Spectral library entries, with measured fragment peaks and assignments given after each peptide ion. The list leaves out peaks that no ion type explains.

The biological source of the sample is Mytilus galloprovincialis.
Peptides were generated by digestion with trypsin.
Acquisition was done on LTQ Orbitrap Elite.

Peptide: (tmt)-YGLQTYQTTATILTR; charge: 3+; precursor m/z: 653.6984
```text
101.071(19) <immonium Q>
136.076(100) <immonium Y>
175.119(20) <y1>
199.181(26) <internal-IL-28>
227.175(18) <internal-IL>
230.170(44) <cleaved tag>
365.239(12) <a1>
450.255(37) <b2>
535.345(23) <a3>
563.339(62) <b3>
603.384(13) <y5>
663.403(11) <a4>
674.421(22) <y6>
691.399(47) <b4>
764.452(11) <a5>
774.436(10) <b5-18>
775.466(11) <y7>
792.446(25) <b5>
876.514(20) <y8>
1004.576(10) <y9>
```
Confidence: 0.99

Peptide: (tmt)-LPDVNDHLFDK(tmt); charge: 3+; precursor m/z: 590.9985
```text
110.071(100) <immonium H>
120.081(13) <immonium F>
213.087(9) <internal-PD>
230.170(48) <cleaved tag>
343.254(30) <b1>
376.275(25) <y1>
491.302(14) <y2>
541.226(7) <internal-PDVND>
555.334(35) <b3>
638.371(42) <y3>
654.404(14) <b4>
751.456(15) <y4>
768.448(9) <b5>
883.472(59) <b6>
```
Confidence: 0.99

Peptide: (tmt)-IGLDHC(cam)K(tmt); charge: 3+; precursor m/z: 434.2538
```text
110.071(100) <immonium H>
133.043(9) <immonium C(cam)>
230.170(96) <cleaved tag>
315.259(10) <a1>
343.254(10) <b1>
376.275(46) <y1>
400.275(28) <b2>
485.363(11) <a3>
513.359(16) <b3>
536.306(49) <y2>
628.386(68) <b4>
```
Confidence: 0.99

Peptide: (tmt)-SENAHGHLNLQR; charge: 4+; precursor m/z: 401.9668
```text
110.071(100) <immonium H>
167.093(18) <internal-HG-28>
175.119(20) <y1>
195.088(20) <internal-HG>
230.171(18) <cleaved tag>
286.151(9) <y2-17>
289.207(6) <a1>
303.178(17) <y2>
317.203(14) <b1>
416.262(12) <y3>
418.252(9) <a2>
446.245(20) <b2>
513.279(6) <y4-17>
530.307(24) <y4>
532.296(8) <a3>
560.287(27) <b3>
603.332(18) <a4>
631.328(17) <b4>
643.393(12) <y5>
768.384(7) <b5>
825.408(23) <b6>
837.471(7) <y7>
```
Confidence: 0.99